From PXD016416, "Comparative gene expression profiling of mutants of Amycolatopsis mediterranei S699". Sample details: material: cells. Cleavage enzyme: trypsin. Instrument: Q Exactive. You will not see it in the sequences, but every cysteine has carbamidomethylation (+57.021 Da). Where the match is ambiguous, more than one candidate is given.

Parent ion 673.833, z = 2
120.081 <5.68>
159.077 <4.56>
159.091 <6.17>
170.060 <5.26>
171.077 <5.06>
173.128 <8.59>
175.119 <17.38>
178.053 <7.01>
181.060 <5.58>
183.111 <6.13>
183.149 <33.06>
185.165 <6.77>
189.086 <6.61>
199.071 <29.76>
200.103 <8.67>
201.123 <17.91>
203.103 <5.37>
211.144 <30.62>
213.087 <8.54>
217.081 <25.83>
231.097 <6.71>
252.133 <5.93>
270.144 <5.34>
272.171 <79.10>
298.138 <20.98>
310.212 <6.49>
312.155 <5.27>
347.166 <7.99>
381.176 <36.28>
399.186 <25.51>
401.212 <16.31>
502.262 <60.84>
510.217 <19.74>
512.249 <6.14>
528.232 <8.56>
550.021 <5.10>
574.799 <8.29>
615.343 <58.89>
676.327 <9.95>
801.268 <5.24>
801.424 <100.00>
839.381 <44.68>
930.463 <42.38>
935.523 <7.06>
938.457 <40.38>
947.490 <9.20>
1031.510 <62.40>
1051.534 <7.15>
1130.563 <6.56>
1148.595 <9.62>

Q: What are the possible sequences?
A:
1) ESVTEWLTEPR [secure]

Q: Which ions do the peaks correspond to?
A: y6 (801.42), y2 (272.17), y8 (1031.51), y4 (502.26), y5 (615.34), y7 (930.46), b2-H2O (199.07), b2 (217.08), b4-H2O (399.19), b3-H2O (298.14), int(VT) (201.12), y1 (175.12), y3 (401.21), int(VT-CO) (173.13), b5-H2O (528.23), int(TE-H2O) (213.09), int(TE) (231.10), a2 (189.09), immonium W (159.09), int(VT-H2O) (183.11), int(TE-CO) (203.10)

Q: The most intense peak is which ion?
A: The ion y6 gives the peak at m/z 801.424; it corresponds to the last 6 residues (WLTEPR), charge 1+.

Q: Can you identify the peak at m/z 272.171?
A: Ion y2 is the peak at m/z 272.171: the last 2 residues (PR), charge 1+.

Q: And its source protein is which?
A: fumarylacetoacetase (RAM_15120, A0A9R0NVR5), residues 81 to 91.